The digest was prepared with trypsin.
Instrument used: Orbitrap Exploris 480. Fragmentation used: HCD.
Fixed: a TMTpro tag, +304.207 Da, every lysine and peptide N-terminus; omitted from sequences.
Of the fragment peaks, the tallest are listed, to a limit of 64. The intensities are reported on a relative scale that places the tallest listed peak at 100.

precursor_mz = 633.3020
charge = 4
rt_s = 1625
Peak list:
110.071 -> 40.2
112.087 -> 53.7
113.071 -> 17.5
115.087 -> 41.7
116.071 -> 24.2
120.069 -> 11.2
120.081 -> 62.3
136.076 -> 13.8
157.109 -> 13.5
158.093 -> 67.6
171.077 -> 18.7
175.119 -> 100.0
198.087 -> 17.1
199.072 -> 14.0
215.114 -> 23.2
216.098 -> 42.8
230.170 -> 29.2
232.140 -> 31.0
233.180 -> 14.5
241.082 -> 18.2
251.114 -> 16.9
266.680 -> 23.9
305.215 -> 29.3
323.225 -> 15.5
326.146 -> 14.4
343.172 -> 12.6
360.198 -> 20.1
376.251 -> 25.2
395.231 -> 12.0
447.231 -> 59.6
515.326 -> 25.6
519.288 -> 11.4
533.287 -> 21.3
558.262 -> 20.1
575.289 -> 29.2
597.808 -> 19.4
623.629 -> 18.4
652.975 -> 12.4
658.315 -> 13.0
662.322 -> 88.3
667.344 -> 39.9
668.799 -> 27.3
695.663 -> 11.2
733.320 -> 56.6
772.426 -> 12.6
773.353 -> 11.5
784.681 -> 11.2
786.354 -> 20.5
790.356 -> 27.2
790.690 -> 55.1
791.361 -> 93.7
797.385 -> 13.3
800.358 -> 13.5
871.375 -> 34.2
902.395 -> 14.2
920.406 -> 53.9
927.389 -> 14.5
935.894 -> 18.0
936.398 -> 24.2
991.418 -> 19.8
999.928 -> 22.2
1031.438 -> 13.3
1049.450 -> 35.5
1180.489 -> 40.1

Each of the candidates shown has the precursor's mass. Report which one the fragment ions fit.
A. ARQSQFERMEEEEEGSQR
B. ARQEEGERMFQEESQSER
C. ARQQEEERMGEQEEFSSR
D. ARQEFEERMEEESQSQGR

Option: D; peptide: ARQEFEERMEEESQSQGR. How many b and y ions does each candidate match? 6 for A, 7 for B, 5 for C and 21 for D.

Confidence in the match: very high
What each peak is: 175.119: y1 | 232.140: y2 | 360.198: y3 | 447.231: y4 | 575.289: y5 | 662.322: y6 | 791.361: y7 | 920.406: y8 | 1049.450: y9 | 1180.489: y10 | 668.799: y11(2+) | 733.320: y12(2+) | 871.375: y14(2+) | 935.894: y15(2+) | 999.928: y16(2+) | 376.251: b1 | 266.680: b2(2+) | 395.231: b4(2+) | 533.287: b6(2+) | 597.808: b7(2+) | 623.629: b12(3+) | 157.109: y1-H2O | 158.093: y1-NH3 | 215.114: y2-NH3 | 343.172: y3-NH3 | 558.262: y5-NH3 | 773.353: y7-H2O | 902.395: y8-H2O | 1031.438: y9-H2O | 927.389: y15-NH3(2+) | 991.418: y16-NH3(2+) | 515.326: b2-NH3 | 772.426: b4-NH3 | 667.344: b8-NH3(2+) | 797.385: b10-NH3(2+) | 198.087: int(SQ-H2O) | 216.098: int(SQ) | 112.087: imm. R-NH3 | 120.081: imm. F | 305.215: tag ion | 936.398: y15(2+) 13C